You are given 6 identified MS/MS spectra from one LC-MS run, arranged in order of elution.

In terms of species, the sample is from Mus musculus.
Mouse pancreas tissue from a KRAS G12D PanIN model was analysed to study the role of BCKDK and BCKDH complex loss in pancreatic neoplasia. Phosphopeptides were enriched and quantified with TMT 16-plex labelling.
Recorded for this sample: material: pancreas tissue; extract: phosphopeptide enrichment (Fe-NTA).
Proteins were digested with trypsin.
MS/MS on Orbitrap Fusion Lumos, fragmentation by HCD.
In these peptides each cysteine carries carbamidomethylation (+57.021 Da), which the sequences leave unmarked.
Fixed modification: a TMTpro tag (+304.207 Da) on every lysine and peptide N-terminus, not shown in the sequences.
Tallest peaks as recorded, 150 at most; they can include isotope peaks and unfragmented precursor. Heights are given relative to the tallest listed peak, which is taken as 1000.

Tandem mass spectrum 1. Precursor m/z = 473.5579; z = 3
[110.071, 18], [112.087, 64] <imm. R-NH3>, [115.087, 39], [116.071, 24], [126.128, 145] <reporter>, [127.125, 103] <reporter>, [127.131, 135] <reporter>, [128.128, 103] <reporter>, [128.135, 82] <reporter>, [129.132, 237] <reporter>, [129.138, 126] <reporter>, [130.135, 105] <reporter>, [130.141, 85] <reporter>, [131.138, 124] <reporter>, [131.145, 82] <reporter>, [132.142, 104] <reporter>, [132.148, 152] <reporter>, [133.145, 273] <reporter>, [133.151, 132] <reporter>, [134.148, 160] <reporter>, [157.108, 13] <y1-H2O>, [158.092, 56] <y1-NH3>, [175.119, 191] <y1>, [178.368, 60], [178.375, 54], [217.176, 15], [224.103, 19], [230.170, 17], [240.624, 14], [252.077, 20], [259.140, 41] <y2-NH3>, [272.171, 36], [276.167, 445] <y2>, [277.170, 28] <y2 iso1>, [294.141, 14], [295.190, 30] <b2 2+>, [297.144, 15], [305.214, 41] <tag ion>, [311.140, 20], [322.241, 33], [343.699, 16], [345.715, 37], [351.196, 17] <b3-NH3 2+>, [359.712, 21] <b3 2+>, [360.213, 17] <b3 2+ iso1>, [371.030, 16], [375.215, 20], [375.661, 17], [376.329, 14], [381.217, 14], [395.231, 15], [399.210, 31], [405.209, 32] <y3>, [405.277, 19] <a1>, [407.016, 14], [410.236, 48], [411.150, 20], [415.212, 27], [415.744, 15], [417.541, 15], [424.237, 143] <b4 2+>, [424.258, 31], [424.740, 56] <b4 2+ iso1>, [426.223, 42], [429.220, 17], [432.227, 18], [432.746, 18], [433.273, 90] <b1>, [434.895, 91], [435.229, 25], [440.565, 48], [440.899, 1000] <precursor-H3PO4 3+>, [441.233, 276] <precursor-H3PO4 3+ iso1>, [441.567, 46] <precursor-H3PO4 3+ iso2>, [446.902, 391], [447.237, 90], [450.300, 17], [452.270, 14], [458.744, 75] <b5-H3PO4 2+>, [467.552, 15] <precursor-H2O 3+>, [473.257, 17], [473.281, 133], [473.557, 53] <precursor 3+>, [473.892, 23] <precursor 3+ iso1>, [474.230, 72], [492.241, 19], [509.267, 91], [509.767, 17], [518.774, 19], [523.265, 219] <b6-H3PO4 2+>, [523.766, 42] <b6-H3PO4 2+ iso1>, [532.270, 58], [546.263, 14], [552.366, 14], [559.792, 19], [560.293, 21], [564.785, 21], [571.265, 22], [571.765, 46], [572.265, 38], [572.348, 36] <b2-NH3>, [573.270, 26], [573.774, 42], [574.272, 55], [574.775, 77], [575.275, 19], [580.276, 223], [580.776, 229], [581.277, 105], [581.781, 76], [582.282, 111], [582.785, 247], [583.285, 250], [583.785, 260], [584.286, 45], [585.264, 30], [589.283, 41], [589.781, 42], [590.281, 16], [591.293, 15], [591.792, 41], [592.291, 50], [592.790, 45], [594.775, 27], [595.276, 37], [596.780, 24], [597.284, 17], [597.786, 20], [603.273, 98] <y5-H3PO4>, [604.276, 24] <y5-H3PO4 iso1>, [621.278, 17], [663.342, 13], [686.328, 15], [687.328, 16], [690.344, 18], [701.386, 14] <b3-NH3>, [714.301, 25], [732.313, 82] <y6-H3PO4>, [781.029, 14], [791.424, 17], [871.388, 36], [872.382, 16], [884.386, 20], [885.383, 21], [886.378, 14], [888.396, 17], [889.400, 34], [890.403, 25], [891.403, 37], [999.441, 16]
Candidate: QREES(ph)ETR [firm, 99%]
Molecular formula: C47[13C]7H93N16[15N]2O24P | Bonds covered: 7 of 7 | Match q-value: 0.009 | Species: Mus musculus

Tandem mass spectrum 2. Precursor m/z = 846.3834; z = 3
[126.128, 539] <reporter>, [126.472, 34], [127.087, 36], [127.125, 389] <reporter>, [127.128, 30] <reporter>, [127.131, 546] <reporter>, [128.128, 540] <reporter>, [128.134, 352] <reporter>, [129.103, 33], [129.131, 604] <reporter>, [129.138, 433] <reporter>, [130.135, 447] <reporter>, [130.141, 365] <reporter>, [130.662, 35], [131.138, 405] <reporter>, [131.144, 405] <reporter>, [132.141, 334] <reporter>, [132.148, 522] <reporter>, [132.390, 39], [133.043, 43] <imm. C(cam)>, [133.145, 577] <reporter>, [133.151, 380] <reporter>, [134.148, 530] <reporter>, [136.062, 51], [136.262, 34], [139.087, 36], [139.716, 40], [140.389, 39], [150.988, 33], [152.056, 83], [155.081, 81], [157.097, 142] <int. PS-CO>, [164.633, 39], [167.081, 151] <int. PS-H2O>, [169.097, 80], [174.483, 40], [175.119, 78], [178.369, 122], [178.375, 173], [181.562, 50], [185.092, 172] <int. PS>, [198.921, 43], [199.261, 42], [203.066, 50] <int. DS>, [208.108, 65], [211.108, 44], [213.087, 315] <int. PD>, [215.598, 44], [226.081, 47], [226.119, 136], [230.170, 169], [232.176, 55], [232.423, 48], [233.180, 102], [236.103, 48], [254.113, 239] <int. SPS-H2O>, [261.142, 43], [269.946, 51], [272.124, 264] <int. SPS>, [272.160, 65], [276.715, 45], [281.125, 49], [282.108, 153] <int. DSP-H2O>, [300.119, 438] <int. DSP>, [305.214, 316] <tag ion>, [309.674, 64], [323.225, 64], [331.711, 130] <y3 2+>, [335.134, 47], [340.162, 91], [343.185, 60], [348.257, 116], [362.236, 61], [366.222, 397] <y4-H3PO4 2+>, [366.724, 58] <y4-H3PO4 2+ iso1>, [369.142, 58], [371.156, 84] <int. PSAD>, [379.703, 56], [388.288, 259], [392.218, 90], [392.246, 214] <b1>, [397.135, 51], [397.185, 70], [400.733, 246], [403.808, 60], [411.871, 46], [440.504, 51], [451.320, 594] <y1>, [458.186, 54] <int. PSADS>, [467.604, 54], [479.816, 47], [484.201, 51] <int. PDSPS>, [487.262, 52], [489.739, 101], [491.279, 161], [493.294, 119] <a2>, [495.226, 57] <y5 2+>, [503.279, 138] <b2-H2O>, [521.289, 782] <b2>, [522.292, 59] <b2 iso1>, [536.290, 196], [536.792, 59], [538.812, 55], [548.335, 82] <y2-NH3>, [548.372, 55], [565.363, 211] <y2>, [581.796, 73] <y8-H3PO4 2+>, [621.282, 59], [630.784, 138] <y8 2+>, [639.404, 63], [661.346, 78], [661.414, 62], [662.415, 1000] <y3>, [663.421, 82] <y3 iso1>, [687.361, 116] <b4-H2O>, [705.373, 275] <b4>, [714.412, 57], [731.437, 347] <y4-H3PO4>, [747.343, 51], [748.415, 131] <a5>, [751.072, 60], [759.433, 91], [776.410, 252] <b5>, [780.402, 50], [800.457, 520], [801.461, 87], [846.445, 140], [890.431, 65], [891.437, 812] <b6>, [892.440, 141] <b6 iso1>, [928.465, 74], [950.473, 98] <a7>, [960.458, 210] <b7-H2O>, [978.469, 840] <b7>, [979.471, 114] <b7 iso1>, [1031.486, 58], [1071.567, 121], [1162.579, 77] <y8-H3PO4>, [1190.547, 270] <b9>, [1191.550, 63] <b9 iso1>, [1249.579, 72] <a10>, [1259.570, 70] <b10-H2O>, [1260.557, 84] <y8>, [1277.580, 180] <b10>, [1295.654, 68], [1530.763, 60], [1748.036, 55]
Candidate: SEPSADSPDSPSSCS(ph)PNK [firm, 98%]
Molecular formula: C88[13C]14H164N23[15N]4O43PS | Bonds covered: 12 of 17 | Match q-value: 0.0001 | Species: Mus musculus

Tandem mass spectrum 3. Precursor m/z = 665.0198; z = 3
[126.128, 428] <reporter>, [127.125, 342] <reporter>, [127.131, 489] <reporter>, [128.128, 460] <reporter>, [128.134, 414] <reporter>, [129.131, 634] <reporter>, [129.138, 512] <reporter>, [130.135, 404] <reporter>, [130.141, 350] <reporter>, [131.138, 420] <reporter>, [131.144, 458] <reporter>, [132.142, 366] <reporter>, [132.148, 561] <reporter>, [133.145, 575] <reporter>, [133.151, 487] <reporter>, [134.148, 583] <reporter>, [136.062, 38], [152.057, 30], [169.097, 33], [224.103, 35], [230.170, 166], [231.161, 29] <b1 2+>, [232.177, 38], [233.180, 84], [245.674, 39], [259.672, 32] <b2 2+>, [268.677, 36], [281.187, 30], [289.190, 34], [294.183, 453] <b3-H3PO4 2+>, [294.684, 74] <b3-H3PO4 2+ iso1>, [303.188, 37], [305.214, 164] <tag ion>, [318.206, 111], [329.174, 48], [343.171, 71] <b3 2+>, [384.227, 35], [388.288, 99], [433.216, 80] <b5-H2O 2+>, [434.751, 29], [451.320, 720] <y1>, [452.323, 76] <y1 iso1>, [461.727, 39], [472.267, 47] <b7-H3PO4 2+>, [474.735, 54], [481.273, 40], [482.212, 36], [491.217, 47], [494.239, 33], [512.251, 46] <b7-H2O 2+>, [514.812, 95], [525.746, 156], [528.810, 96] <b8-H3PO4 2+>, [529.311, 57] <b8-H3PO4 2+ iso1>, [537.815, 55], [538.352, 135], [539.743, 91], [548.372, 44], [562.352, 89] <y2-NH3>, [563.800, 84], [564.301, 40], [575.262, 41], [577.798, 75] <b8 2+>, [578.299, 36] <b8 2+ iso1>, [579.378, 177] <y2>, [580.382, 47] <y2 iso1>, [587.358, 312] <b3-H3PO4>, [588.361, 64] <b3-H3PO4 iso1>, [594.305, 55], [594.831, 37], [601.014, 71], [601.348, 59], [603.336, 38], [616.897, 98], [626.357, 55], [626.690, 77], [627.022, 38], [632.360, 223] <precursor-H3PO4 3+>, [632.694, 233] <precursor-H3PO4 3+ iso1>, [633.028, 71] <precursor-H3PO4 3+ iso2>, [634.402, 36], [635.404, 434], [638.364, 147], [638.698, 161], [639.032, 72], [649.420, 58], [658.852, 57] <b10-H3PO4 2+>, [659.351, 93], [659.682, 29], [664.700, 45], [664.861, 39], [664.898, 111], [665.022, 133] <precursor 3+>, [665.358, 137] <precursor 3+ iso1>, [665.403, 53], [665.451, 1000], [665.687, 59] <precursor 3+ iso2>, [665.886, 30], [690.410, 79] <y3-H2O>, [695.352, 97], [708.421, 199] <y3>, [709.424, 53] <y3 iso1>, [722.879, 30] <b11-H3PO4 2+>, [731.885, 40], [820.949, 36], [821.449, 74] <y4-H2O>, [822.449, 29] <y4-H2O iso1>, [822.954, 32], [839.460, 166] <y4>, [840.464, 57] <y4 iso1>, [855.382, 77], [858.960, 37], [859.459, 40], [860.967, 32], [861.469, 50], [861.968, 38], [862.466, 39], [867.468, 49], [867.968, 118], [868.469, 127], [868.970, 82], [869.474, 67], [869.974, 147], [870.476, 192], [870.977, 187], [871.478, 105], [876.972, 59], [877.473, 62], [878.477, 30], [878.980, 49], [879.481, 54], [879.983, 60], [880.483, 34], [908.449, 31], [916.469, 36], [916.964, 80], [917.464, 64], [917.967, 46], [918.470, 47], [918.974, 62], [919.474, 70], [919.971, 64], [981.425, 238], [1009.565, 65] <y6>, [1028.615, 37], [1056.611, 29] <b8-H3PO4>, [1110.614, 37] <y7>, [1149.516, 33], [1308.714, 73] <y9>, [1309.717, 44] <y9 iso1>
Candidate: RGS(ph)PTTGLMEQK [firm, 99%]
Molecular formula: C69[13C]14H144N19[15N]4O28PS | Bonds covered: 9 of 11 | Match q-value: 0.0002 | Species: Mus musculus

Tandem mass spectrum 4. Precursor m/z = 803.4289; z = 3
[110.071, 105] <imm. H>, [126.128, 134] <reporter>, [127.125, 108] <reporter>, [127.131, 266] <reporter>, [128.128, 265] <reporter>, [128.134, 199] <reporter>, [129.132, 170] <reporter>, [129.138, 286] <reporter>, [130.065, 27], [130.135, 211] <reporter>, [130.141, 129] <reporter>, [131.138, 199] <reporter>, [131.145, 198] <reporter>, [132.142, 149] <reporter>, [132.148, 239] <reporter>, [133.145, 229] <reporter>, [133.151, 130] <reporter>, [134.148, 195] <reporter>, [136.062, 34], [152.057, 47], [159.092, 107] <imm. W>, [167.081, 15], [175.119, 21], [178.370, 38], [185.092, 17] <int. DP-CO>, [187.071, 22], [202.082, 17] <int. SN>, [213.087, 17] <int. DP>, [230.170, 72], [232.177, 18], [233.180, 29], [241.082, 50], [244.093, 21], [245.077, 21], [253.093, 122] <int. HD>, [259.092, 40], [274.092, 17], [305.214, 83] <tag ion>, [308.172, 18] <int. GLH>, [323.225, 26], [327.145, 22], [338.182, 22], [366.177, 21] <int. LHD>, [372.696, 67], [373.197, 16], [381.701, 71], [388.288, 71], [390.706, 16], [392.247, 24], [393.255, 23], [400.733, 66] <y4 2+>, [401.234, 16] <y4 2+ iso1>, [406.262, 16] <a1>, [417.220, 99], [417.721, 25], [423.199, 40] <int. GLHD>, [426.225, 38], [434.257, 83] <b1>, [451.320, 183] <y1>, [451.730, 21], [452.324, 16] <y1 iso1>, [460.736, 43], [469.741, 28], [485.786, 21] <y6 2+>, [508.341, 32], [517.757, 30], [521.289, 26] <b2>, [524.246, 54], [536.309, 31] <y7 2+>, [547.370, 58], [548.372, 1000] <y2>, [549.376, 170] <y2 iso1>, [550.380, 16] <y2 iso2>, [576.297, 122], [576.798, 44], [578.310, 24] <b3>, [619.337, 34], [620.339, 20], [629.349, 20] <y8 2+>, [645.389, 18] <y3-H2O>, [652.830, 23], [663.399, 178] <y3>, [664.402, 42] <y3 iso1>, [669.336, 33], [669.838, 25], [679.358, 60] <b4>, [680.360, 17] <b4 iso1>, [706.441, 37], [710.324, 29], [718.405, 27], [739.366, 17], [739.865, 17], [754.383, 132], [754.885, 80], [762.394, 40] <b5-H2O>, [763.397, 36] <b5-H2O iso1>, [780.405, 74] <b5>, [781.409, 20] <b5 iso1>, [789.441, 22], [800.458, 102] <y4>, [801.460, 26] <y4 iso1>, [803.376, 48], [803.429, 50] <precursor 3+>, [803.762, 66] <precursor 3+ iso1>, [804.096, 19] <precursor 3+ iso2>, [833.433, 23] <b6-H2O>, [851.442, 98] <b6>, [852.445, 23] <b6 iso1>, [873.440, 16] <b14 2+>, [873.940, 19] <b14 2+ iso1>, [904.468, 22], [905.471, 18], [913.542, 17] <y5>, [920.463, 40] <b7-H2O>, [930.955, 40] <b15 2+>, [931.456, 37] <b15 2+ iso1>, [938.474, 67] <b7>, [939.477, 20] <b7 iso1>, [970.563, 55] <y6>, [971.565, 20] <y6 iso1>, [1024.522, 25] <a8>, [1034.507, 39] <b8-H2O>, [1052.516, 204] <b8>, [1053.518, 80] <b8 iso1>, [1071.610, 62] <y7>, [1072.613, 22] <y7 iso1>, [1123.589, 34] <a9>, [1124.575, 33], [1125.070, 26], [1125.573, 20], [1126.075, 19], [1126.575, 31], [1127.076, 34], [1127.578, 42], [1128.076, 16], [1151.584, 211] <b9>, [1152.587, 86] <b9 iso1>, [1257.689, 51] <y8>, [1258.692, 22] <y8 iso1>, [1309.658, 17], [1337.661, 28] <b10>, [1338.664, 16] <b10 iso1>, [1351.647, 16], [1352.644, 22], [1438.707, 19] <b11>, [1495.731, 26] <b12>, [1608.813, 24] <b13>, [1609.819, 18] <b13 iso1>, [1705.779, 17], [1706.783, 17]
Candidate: ESGTTASNVWTGLHDPK [firm, 99%]
Molecular formula: C93[13C]14H168N24[15N]4O34 | Bonds covered: 16 of 16 | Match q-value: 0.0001 | Species: Mus musculus

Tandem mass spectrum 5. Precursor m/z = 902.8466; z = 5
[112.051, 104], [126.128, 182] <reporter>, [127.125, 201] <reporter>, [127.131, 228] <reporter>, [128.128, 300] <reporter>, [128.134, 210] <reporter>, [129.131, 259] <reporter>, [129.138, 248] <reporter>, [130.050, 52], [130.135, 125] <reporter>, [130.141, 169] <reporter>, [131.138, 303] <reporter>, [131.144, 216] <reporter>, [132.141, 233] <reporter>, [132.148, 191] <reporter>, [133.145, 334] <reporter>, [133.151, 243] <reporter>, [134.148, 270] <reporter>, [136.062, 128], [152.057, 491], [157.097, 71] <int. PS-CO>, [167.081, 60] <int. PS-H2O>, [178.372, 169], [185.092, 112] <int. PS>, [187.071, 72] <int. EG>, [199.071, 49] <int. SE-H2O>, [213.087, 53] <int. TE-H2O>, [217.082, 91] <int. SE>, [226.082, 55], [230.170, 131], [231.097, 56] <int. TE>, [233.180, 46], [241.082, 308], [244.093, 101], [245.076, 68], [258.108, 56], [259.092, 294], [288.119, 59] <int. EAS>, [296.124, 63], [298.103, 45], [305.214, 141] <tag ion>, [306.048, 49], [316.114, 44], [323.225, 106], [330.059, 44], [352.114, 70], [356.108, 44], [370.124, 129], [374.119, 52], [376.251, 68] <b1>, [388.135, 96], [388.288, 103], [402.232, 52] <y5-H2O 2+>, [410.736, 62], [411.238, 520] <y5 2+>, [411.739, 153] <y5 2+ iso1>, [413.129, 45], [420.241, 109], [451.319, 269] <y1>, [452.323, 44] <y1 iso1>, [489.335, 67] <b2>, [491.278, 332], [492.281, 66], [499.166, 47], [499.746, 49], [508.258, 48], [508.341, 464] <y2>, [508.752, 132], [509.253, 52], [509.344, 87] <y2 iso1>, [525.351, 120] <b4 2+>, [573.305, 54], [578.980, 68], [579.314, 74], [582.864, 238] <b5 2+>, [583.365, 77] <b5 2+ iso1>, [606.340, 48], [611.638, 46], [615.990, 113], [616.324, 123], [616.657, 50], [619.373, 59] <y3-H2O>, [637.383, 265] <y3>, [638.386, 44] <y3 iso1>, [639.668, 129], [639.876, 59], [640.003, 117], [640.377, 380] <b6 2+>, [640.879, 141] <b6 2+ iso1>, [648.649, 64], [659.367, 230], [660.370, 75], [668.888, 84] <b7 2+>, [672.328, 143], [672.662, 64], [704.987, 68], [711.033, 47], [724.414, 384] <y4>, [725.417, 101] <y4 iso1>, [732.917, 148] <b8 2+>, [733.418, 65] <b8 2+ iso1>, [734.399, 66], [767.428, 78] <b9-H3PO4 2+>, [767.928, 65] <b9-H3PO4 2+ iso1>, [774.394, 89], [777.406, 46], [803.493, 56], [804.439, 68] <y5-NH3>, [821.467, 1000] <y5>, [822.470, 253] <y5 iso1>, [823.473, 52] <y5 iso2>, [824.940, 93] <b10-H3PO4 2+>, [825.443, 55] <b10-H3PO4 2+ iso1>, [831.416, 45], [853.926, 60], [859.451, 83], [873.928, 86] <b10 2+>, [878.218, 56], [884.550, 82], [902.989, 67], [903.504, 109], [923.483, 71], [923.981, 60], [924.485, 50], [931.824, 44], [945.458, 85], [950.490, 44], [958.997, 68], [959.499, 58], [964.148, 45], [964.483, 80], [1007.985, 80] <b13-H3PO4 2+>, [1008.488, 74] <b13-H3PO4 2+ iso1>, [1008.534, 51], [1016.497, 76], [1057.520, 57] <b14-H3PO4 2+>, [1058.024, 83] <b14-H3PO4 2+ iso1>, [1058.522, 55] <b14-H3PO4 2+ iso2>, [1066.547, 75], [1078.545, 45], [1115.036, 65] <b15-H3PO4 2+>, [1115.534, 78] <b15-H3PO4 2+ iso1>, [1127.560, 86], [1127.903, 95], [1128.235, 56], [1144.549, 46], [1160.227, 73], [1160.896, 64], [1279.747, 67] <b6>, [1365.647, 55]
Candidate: AIQKDDGQS(ph)DS(ph)QAVDGDGKTEASEALPSEGK [good, 95%]
Molecular formula: C158[13C]28H307N41[15N]8O74P2 | Bonds covered: 13 of 30 | Species: Mus musculus

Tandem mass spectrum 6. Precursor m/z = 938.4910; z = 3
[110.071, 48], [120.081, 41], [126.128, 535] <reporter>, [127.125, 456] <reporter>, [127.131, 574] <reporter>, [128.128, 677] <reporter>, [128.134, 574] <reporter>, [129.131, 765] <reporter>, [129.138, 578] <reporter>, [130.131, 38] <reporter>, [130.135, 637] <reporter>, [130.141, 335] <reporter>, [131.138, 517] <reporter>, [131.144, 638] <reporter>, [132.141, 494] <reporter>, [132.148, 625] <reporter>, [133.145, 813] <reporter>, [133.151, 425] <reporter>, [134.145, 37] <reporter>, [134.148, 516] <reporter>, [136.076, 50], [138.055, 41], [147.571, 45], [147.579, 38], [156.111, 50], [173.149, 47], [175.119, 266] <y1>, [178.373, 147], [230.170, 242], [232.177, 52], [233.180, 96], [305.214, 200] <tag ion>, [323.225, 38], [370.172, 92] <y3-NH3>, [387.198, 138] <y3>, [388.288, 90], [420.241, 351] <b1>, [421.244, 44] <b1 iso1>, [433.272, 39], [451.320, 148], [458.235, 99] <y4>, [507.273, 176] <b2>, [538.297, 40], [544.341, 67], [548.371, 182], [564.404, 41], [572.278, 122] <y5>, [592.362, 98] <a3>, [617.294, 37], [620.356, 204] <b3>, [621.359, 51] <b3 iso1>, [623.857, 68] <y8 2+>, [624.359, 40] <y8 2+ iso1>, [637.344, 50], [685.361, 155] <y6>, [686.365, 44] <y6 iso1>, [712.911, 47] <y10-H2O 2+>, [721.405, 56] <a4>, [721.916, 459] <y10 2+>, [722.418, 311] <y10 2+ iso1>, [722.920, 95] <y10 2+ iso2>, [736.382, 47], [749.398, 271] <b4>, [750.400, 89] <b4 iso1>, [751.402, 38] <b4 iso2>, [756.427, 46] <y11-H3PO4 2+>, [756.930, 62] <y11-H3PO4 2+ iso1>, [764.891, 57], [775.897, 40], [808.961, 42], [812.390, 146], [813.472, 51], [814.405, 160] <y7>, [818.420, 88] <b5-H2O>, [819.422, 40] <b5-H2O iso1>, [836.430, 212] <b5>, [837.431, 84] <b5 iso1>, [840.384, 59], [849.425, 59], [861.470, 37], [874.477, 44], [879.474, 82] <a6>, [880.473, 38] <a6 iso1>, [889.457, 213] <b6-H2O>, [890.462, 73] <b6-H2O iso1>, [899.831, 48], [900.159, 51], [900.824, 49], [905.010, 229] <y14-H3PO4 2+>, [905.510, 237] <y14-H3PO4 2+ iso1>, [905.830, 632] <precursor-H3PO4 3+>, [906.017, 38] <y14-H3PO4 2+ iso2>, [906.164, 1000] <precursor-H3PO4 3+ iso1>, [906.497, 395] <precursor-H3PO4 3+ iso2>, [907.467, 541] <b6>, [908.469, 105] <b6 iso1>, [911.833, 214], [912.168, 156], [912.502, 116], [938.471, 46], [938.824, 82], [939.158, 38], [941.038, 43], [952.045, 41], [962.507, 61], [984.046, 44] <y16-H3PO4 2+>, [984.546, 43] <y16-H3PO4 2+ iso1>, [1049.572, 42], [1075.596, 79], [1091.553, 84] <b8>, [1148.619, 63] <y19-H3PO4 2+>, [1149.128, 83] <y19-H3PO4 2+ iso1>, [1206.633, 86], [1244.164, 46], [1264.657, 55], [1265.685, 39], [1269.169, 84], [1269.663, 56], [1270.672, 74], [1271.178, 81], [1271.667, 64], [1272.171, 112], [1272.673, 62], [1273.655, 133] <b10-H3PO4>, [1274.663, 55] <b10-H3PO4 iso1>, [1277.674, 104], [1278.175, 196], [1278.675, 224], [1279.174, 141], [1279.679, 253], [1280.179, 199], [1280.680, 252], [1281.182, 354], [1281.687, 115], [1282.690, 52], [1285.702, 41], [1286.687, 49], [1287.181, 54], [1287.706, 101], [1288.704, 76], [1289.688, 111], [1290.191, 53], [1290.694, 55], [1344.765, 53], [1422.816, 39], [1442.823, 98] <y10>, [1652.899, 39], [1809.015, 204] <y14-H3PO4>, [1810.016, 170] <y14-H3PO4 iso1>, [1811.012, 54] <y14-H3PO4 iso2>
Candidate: DSLESAPSLS(ph)PVKELNAPDR [firm, 99%]
Molecular formula: C106[13C]14H200N27[15N]4O43P | Bonds covered: 15 of 19 | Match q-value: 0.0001 | Species: Mus musculus